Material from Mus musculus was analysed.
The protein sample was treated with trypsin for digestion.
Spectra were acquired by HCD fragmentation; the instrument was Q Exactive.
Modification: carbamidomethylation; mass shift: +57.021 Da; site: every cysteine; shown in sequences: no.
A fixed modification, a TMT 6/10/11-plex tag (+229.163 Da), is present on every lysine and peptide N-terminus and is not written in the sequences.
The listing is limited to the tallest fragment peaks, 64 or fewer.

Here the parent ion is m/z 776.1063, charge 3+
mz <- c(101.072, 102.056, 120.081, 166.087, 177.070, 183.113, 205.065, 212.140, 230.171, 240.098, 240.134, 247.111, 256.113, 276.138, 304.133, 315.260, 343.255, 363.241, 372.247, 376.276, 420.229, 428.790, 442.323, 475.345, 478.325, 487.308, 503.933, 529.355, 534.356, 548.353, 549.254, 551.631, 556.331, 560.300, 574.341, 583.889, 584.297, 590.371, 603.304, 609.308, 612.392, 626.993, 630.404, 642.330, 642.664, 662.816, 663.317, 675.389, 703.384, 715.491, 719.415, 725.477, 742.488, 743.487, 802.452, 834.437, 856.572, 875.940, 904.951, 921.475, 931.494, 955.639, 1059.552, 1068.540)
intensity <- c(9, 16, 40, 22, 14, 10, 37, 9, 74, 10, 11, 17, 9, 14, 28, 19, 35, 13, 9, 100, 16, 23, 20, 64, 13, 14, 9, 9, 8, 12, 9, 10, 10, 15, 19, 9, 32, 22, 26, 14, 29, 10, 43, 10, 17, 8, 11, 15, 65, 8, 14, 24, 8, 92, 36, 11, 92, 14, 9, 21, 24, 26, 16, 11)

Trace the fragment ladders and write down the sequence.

The precursor appears at m/z 776.1063 with charge 3+; its neutral mass is 2325.297 Da.

The y series goes from the C-terminus, and its starting value is water plus a proton (19.018):
y1 376.276: +357.258 = K(+229.16)
y2 475.345: +99.069 = V
y3 590.371: +115.026 = D
y4 719.415: +129.044 = E
y5 834.437: +115.022 = D
y6 921.475: +87.038 = S
y7 1068.540: +147.065 = F
Interval from the last y ion to the full peptide (MH+): 1257.76 = unidentified residues

b series from the N-terminal end, starting value H+ (1.007):
b1 343.255: +342.248 = L/I with the terminal +229.16
b2 442.323: +99.068 = V
b3 529.355: +87.032 = S
b4 630.404: +101.049 = T
b5 743.487: +113.083 = L/I
b6 856.572: +113.085 = L/I
b7 955.639: +99.067 = V

The complement of y 1068.540 lies 303.13 from b 955.639: a gap that fits M(+15.99) + R (order open)

That gives LVSTLLV(303.13 Da)FSDEDVK; these steps do not settle the rest. Each L may be isoleucine.

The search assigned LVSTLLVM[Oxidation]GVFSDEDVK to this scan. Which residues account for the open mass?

M[Oxidation]GV weighs 303.125, for the gap of 303.13.
Total: 2325.291 Da calculated, 2325.297 Da from the precursor.

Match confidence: 99%
Identified fragments: [(102.056, "imm. E"), (120.081, "imm. F"), (177.070, "int. M[Oxidation]G-CO"), (205.065, "int. M[Oxidation]G"), (230.171, "cleaved tag"), (247.111, "int. VM[Oxidation]"), (304.133, "int. VM[Oxidation]G"), (315.260, "a1"), (343.255, "b1"), (376.276, "y1"), (442.323, "b2"), (475.345, "y2"), (529.355, "b3"), (590.371, "y3"), (612.392, "b4-H2O"), (630.404, "b4"), (715.491, "a5"), (719.415, "y4"), (725.477, "b5-H2O"), (743.487, "b5"), (834.437, "y5"), (856.572, "b6"), (921.475, "y6"), (955.639, "b7"), (1068.540, "y7")]